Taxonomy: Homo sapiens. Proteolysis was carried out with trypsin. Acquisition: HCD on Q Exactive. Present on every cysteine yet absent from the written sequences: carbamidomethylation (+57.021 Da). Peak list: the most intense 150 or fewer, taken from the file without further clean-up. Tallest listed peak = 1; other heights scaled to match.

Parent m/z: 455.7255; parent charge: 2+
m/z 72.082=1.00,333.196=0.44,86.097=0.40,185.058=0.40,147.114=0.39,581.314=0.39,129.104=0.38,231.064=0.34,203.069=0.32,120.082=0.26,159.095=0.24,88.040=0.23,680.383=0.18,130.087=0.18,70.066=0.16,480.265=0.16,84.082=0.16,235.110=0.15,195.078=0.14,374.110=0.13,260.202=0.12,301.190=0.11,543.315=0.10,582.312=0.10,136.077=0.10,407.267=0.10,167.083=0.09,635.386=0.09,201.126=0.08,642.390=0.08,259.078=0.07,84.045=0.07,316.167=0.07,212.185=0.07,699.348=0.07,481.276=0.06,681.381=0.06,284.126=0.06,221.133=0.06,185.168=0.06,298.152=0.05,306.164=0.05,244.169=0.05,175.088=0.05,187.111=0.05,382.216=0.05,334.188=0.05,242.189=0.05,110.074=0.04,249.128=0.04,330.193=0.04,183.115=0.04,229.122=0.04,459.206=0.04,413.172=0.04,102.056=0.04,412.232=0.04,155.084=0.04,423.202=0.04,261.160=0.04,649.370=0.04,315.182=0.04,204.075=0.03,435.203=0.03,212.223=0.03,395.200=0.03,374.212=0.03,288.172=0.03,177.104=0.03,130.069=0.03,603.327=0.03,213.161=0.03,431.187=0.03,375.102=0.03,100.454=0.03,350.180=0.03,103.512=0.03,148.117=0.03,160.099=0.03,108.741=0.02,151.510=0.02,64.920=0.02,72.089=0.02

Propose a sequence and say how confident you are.
* DDVTFWK	very strong

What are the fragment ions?
- 147.11: y1+
- 333.20: y2+
- 480.27: y3+
- 581.31: y4+
- 680.38: y5+
- 231.06: b2+
- 129.10: y1-H2O+
- 130.09: y1-NH3+
- 315.18: y2-H2O+
- 316.17: y2-NH3+
- 413.17: b4-H2O+
- 88.04: a1+
- 203.07: a2+
- 183.12: internal VT-H2O
- 201.13: internal VT
- 72.08: V immonium
- 84.08: K-NH3 immonium
- 120.08: F immonium
- 159.10: W immonium
- 148.12: y1+ 13C
- 160.10: W immonium 13C
- 204.08: a2+ 13C
- 582.31: y4+ 13C
- 681.38: y5+ 13C

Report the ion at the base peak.
The ion V immonium accounts for m/z 72.082: the immonium ion of valine.

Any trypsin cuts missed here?
No missed cleavages.

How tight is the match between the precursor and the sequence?
Error in ppm: +14.5 (calculated m/z 455.7189).

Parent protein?
Clathrin heavy chain 1 (CLTC, Q00610), residues 106 to 112.